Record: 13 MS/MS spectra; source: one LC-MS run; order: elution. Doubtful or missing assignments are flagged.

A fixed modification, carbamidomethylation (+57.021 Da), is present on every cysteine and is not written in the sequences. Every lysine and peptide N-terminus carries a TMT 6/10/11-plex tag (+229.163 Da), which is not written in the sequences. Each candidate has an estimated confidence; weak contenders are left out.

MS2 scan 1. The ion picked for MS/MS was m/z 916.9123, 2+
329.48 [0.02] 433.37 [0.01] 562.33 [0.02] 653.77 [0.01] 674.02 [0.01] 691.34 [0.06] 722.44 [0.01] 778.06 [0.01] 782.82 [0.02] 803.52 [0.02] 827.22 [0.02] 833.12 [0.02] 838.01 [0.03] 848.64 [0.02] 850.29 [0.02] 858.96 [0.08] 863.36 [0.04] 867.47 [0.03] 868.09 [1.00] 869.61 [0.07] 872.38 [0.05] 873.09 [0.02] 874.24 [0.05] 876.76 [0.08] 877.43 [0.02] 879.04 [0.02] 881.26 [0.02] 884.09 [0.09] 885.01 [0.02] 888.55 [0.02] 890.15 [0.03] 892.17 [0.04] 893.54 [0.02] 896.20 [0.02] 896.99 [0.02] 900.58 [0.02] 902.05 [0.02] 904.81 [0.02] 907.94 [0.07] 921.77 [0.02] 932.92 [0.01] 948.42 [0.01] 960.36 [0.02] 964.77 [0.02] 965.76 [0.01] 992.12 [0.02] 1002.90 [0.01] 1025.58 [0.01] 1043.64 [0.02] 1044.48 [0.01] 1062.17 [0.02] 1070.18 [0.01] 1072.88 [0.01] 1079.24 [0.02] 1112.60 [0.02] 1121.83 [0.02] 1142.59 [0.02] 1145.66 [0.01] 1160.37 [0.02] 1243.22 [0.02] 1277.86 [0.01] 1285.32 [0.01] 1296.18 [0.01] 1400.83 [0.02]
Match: VESEES[+79.9663]GDEEGK
Est. probability: 95%
Intensity explained: 49%
Residues the ladder does not order: V1-S6, G7-D8, E10-K12
Peak identities:
y3 562.33
y4 691.34
y6 863.36
b6-H3PO4 872.38
b8-H3PO4 1044.48
precursor-H3PO4 2+ 868.09
precursor-H2O 2+ 907.94

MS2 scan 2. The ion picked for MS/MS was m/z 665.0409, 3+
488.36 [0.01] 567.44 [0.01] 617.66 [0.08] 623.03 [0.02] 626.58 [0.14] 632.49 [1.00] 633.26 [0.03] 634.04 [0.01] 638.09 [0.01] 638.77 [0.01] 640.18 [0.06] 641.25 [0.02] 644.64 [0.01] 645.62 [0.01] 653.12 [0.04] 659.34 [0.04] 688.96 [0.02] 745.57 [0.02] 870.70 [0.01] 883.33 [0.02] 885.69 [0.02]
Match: RKS[+79.9663]YTSDLQK
Est. probability: 55%
Alternative assignments: RKSYTS[+79.9663]DLQK (prob. 20%); RKSYT[+79.9663]SDLQK (prob. 10%); RKSY[+79.9663]TSDLQK (prob. 5%)
The peaks do not settle the modification site.
Peak identities (first sequence):
b7 2+ 688.96
b7-H3PO4 2+ 640.18
precursor-H3PO4 3+ 632.49
precursor-H2O 3+ 659.34

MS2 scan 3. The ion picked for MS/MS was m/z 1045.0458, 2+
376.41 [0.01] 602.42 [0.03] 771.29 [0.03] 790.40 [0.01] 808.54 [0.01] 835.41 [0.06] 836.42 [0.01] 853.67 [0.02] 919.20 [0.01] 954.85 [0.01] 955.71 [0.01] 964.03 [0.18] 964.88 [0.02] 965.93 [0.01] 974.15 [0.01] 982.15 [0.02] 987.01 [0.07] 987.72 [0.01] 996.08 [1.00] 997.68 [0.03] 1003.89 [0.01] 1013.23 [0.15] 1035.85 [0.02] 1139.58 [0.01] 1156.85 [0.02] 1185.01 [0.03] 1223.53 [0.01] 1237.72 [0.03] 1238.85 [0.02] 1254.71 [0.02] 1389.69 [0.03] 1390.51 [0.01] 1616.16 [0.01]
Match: EM[+15.9949]TLDQKS[+79.9663]PEK
Est. probability: 90%
Intensity explained: 61%
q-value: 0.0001
Residues the ladder does not order: E1-D5, Q6-S8, P9-K11
Peak identities:
y3 602.42
b5 835.41
y6-H3PO4 1156.85
y6-NH3 1237.72
b8-H3PO4 1389.69
precursor-H3PO4 2+ 996.08
b5 isotope 836.42
y6-NH3 isotope 1238.85
b8-H3PO4 isotope 1390.51

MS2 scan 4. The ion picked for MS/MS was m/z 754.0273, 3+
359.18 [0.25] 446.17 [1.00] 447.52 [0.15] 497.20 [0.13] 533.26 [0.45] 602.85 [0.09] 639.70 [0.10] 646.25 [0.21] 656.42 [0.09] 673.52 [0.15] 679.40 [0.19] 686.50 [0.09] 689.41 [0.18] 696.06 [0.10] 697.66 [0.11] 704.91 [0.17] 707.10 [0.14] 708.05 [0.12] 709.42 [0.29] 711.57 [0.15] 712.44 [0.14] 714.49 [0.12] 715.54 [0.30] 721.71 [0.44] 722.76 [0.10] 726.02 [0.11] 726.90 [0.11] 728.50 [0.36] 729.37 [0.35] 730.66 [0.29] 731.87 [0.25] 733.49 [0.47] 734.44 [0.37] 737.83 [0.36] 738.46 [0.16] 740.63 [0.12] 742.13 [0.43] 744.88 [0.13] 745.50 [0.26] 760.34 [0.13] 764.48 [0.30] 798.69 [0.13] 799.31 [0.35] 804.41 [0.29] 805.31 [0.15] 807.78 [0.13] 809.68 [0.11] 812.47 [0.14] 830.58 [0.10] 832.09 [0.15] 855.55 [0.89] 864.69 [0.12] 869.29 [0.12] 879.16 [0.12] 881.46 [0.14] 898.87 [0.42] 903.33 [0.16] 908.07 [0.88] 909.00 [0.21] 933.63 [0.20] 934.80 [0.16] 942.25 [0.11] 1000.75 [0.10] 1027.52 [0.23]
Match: QS[+79.9663]SVTSQSQDVASLSSPSR
Est. probability: 65%
Alternative assignments: QSS[+79.9663]VTSQSQDVASLSSPSR (prob. 30%)
The peaks do not settle the modification site.
Peak identities (first sequence):
y3 359.18
y4 446.17
y5 533.26
y6 646.25
y7 733.49
y8 804.41
b5 812.47
b7 1027.52
b10 2+ 679.40
b12 2+ 764.48
b13 2+ 807.78
b14 2+ 864.69
b15 2+ 908.07
b6-H2O 881.46
b12-H3PO4 2+ 715.54
b14-H2O 2+ 855.55
b15-H2O 2+ 898.87
a2 497.20
precursor-H3PO4 3+ 721.71
y8 isotope 805.31

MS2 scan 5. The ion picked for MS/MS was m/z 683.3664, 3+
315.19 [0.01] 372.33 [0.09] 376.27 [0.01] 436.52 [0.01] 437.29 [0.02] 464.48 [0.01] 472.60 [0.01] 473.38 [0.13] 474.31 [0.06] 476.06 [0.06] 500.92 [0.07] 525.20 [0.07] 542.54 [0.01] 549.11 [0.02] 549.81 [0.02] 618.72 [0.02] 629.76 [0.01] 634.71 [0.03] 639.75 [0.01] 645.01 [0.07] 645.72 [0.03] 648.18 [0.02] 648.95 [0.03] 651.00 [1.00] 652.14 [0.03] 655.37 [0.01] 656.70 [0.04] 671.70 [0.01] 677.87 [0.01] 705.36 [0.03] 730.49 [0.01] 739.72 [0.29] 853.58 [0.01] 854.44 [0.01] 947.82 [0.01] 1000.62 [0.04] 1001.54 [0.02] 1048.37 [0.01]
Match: RLEDEQPPTLS[+79.9663]PK
Est. probability: 98%
Intensity explained: 74%
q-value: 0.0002
Residues the ladder does not order: R1-D4, E5-Q6, P7-L10, P12-K13
Peak identities:
y2 473.38
y7 2+ 525.20
b4 2+ 372.33
b6 1000.62
b6 2+ 500.92
b10 2+ 705.36
y6-H3PO4 853.58
b11-H3PO4 2+ 739.72
precursor-H3PO4 3+ 651.00
b6 isotope 1001.54

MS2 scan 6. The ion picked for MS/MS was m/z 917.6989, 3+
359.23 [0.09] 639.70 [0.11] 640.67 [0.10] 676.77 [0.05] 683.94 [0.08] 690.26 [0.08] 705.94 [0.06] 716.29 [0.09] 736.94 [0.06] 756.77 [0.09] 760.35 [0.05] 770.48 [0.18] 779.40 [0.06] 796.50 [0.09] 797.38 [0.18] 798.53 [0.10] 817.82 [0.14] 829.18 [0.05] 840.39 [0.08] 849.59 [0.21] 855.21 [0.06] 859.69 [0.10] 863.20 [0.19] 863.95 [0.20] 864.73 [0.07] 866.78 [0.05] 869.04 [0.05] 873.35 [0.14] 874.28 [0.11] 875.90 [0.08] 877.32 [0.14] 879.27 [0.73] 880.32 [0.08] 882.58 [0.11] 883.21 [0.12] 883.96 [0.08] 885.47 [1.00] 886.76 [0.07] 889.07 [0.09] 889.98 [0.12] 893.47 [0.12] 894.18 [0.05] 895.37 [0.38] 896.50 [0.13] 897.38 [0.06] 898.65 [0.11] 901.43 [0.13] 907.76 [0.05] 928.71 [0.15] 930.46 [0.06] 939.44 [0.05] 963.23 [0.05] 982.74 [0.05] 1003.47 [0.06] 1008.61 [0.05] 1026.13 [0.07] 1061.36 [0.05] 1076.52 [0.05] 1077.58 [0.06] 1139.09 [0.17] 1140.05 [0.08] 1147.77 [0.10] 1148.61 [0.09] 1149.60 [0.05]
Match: ECSEFGHSDTCWMPGQSS[+79.9663]PSR
Est. probability: 65%
Alternative assignments: ECSEFGHSDTCWMPGQS[+79.9663]SPSR (prob. 15%); ECSEFGHSDTCWMPGQSSPS[+79.9663]R (prob. 15%)
The peaks do not settle the modification site.
Peak identities (first sequence):
y8 895.37
y18 3+ 716.29
b5 882.58
b6 939.44
b7 1076.52
b10 2+ 690.26
b11 2+ 770.48
y9-H2O 1008.61
y16-H3PO4 2+ 886.76
y3 or b1 359.23
y9-H3PO4 or b13 2+ 928.71
precursor-H3PO4 3+ 885.47
y8 isotope 896.50

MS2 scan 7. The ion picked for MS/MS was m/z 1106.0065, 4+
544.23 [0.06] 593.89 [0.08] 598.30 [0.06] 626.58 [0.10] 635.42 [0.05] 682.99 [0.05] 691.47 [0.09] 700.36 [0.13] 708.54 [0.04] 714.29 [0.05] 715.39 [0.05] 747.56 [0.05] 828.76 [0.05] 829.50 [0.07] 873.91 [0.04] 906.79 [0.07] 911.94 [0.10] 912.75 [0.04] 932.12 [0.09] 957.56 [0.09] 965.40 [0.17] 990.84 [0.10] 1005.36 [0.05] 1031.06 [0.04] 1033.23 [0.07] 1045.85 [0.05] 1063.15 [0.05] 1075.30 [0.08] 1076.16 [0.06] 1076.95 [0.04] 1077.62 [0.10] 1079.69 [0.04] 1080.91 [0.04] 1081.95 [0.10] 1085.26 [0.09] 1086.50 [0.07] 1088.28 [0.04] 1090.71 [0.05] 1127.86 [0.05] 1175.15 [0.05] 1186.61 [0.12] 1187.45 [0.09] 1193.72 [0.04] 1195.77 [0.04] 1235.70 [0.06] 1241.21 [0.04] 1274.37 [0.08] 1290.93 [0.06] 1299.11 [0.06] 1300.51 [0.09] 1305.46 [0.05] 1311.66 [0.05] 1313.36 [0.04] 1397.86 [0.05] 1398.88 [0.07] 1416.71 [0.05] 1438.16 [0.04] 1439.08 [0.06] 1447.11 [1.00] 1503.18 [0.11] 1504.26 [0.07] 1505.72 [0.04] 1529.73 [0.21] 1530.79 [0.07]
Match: QADVADQQTTELPAENGETENQS[+79.9663]PAS[+79.9663]EEEKEAK
Est. probability: 80%
Alternative assignments: QADVADQQTTELPAENGET[+79.9663]ENQS[+79.9663]PASEEEKEAK (prob. 10%)
The peaks do not settle the modification site.
Peak identities (first sequence):
y11 2+ 911.94
y17 2+ 1241.21
y21 2+ 1447.11
y22 2+ 1503.18
b3 544.23
b5 714.29
b6 829.50
b7 957.56
b9 1186.61
b11 1416.71
b12 1529.73
b22 2+ 1300.51
precursor-H3PO4 4+ 1081.95
b9 isotope 1187.45
b12 isotope 1530.79

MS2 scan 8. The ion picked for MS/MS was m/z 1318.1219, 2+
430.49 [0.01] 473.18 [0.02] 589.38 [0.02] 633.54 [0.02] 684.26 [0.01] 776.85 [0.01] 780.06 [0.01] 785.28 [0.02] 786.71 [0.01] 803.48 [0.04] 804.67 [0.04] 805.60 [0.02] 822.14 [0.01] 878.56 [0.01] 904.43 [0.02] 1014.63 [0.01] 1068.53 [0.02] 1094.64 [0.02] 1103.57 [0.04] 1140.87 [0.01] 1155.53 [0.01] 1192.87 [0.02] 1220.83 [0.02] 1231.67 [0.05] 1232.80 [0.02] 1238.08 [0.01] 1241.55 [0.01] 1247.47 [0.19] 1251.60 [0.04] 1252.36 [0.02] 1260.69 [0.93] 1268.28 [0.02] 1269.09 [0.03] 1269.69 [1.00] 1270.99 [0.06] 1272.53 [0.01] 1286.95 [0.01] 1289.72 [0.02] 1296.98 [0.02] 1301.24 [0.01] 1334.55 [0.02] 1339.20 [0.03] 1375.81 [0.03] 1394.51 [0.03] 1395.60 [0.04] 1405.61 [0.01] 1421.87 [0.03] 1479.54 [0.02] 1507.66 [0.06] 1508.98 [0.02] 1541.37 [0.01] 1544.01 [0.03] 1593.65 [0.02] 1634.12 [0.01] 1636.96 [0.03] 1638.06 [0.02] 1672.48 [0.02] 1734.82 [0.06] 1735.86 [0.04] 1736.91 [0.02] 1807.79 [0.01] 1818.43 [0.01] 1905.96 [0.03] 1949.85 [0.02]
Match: ETEGEEQAQYLQVTS[+79.9663]CPK
Est. probability: 65%
Alternative assignments: ETEGEEQAQYLQVT[+79.9663]SCPK (prob. 25%)
The peaks do not settle the modification site.
Peak identities (first sequence):
y2 473.18
b3 589.38
b8 1103.57
b9 1231.67
b10 1394.51
b11 1507.66
b13 1734.82
y5-H3PO4 803.48
b9 isotope 1232.80
b13 isotope 1735.86

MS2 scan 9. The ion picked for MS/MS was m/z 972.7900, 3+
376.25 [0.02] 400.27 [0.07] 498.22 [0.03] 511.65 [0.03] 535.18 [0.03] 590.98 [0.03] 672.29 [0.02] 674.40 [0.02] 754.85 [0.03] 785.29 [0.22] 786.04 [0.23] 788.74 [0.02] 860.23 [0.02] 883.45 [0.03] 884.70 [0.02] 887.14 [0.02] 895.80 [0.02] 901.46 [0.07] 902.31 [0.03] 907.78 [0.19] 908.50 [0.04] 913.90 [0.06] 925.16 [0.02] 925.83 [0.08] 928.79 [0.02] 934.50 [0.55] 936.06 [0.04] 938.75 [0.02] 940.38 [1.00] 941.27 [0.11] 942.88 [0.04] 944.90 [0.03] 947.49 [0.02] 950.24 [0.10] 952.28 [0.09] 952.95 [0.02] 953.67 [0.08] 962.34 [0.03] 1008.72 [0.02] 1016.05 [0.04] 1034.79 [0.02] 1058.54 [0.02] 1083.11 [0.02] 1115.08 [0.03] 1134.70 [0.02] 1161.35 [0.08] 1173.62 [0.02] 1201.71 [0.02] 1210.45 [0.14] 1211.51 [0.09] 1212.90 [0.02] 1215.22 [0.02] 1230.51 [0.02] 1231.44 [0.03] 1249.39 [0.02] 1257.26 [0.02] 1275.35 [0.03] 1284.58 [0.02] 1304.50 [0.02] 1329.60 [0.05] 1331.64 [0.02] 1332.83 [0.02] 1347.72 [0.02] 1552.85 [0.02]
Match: TS[+79.9663]PCQS[+79.9663]PTVPEYSAPSLPIRPSR
Est. probability: 80%
Alternative assignments: T[+79.9663]SPCQS[+79.9663]PTVPEYSAPSLPIRPSR (prob. 5%)
The peaks do not settle the modification site.
Peak identities (first sequence):
y12 2+ 672.29
y17 2+ 934.50
y21 2+ 1210.45
b2 498.22
b5 883.45
b9 1347.72
y8-NH3 908.50
y14-NH3 1552.85
y22-H2O 2+ 1284.58
b2-H3PO4 400.27
b6-H3PO4 952.28
b8-NH3 1231.44
b9-H2O 1329.60
b15-H3PO4 2+ 947.49
b5-H3PO4 or y14 2+ 785.29
y21-H3PO4 2+ or y20 2+ 1161.35
precursor-H3PO4 3+ 940.38

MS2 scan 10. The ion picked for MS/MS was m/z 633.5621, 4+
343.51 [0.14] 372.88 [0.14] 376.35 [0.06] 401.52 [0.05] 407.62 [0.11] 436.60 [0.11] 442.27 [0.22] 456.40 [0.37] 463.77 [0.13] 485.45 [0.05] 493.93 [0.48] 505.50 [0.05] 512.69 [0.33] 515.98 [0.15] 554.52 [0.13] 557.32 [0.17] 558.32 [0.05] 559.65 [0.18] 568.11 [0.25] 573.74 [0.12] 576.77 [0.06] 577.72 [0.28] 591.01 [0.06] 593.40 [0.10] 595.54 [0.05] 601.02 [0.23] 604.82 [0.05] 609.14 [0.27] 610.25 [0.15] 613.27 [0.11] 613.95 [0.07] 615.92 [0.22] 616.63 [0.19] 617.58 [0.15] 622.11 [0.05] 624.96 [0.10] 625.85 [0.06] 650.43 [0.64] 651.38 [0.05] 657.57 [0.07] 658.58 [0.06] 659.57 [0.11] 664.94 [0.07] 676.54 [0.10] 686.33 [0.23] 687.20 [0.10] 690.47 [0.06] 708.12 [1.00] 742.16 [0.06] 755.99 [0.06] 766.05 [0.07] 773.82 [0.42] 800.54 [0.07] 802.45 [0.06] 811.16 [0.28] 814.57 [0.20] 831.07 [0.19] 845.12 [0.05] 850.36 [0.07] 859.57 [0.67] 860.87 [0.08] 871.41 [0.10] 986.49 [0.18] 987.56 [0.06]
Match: IVDEQGDMDFQIS[+79.9663]PDRK
Est. probability: 99%
Intensity explained: 62%
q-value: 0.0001
Residues the ladder does not order: I1-V2, P14-R16
Peak identities:
y1 376.35
y4 2+ 372.88
y5 2+ 456.40
y6 2+ 512.69
y7 2+ 576.77
y8 2+ 650.43
y9 2+ 708.12
y10 2+ 773.82
y11 2+ 831.07
y11 3+ 554.52
y12 2+ 859.57
b2 442.27
b3 557.32
b4 686.33
b5 814.57
b6 871.41
b7 986.49
b7 2+ 493.93
b10 2+ 690.47
b12 2+ 811.16
y6-H3PO4 2+ 463.77
precursor-H3PO4 4+ 609.14
b3 isotope 558.32
b4 isotope 687.20
b7 isotope 987.56

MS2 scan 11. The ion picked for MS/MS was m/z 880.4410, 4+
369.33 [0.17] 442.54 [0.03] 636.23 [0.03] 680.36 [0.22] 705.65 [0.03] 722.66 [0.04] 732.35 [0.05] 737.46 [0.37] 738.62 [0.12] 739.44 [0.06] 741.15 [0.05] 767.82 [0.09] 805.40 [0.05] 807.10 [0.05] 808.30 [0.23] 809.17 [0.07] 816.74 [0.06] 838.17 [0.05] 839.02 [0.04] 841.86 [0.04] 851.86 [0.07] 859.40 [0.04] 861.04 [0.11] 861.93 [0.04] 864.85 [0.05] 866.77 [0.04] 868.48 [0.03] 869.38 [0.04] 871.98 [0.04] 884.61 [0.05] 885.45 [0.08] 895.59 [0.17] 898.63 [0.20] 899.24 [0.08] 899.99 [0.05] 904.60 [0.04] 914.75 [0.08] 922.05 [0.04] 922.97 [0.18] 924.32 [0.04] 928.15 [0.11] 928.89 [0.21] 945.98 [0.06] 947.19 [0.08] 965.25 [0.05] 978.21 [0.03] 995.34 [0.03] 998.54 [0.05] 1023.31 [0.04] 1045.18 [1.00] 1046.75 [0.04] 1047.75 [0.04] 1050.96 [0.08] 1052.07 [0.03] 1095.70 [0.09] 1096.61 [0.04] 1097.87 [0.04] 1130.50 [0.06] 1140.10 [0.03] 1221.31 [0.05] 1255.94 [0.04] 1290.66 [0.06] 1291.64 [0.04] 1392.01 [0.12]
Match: ELSSAVS[+79.9663]PPNLHSDTPTFSYASLAGPTIPPR
Est. probability: 75%
Alternative assignments: ELSS[+79.9663]AVSPPNLHSDTPTFSYASLAGPTIPPR (prob. 10%); ELS[+79.9663]SAVSPPNLHSDTPTFSYASLAGPTIPPR (prob. 10%)
The peaks do not settle the modification site.
Peak identities (first sequence):
y3 369.33
y6 680.36
y7 737.46
y8 808.30
y16 2+ 838.17
y18 2+ 945.98
b18 2+ 1095.70
b24 2+ 1392.01
b7-H3PO4 885.45
b12-H3PO4 2+ 722.66
b18-H3PO4 2+ 1046.75
b15-NH3 2+ or b25-H3PO4 3+ 914.75
b15 2+ or b16-H3PO4 2+ 922.97
y7 isotope 738.62
y8 isotope 809.17

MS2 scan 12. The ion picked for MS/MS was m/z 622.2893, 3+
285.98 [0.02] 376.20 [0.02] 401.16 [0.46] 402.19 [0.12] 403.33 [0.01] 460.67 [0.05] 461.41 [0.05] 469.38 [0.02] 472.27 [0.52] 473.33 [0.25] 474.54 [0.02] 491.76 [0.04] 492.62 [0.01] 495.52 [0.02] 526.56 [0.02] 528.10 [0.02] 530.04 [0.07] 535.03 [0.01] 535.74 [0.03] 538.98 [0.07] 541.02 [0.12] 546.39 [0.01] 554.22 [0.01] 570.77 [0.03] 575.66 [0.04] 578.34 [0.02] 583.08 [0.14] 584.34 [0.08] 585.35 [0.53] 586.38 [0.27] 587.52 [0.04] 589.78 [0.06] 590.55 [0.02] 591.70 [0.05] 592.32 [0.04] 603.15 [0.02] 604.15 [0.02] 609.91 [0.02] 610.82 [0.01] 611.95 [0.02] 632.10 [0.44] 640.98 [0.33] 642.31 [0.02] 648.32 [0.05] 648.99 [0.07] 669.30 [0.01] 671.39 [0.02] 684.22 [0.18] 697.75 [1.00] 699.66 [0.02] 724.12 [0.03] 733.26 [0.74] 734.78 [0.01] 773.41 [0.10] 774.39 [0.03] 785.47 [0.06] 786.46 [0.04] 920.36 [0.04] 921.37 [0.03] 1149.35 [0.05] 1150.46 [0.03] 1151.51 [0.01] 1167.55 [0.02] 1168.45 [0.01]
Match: S[+79.9663]MSSAFCSLLAPER
Est. probability: 45%
Alternative assignments: SMS[+79.9663]SAFCSLLAPER (prob. 25%); SMSS[+79.9663]AFCSLLAPER (prob. 25%)
The peaks do not settle the modification site.
Peak identities (first sequence):
y3 401.16
y4 472.27
y5 585.35
y7 785.47
b5 773.41
b6 920.36
b7 2+ 541.02
b8 2+ 584.34
b9 2+ 640.98
b10 2+ 697.75
b11 2+ 733.26
b7-H3PO4 2+ 491.76
b8-H2O 1149.35
b9-H3PO4 2+ 591.70
b9-H2O 2+ 632.10
b10-H3PO4 2+ 648.32
b4-H2O or b11-H3PO4 2+ 684.22
y3 isotope 402.19
y5 isotope 586.38
b5 isotope 774.39
y7 isotope 786.46
b8-H2O isotope 1150.46

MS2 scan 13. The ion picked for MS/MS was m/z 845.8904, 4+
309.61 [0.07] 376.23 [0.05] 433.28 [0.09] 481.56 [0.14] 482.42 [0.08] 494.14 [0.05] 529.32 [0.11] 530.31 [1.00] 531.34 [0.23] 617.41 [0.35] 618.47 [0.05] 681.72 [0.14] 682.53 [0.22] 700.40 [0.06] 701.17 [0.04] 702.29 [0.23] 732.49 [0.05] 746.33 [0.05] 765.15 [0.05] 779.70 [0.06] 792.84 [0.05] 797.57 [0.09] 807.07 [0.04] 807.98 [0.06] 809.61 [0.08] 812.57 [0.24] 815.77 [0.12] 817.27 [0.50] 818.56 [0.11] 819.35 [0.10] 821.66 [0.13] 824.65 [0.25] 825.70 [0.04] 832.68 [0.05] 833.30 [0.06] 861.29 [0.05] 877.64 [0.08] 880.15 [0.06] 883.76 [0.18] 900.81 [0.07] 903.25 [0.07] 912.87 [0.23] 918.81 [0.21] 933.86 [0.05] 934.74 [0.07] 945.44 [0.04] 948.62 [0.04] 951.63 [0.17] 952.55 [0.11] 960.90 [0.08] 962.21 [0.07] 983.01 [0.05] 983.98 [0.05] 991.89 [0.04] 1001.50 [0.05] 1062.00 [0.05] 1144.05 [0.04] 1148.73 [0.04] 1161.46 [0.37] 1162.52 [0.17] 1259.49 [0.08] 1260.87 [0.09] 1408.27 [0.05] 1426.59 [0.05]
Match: GYSYFTGSS[+79.9663]PPLS[+79.9663]PSTPSESPTFSPGK
Est. probability: 35%
Alternative assignments: GYSYFTGS[+79.9663]SPPLS[+79.9663]PSTPSESPTFSPGK (prob. 15%); GYSYFT[+79.9663]GSSPPLS[+79.9663]PSTPSESPTFSPGK (prob. 15%); GYS[+79.9663]YFTGSSPPLS[+79.9663]PSTPSESPTFSPGK (prob. 10%)
The peaks do not settle the modification site.
Peak identities (first sequence):
y1 376.23
y2 433.28
y3 530.31
y4 617.41
y11 2+ 681.72
y12 2+ 732.49
y14 2+ 824.65
b4 700.40
b6 948.62
b9 1259.49
y5-H2O 746.33
y7-NH3 945.44
b13-H3PO4 2+ 818.56
b16-H3PO4 2+ 960.90
b9-H3PO4 or b20-H3PO4 2+ 1161.46
precursor-H3PO4 4+ 821.66
y3 isotope 531.34
y4 isotope 618.47

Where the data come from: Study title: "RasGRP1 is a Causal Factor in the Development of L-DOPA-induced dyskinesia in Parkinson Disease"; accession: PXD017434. Taxonomy: Mus musculus. Sample details: material: striatum; treatment: L-DOPA; extract: phosphopeptide enrichment (Fe-NTA). Digestion: trypsin. The instrument in this experiment was Orbitrap Fusion; ions were fragmented by CID. Fragment m/z values are accurate only to about 0.5.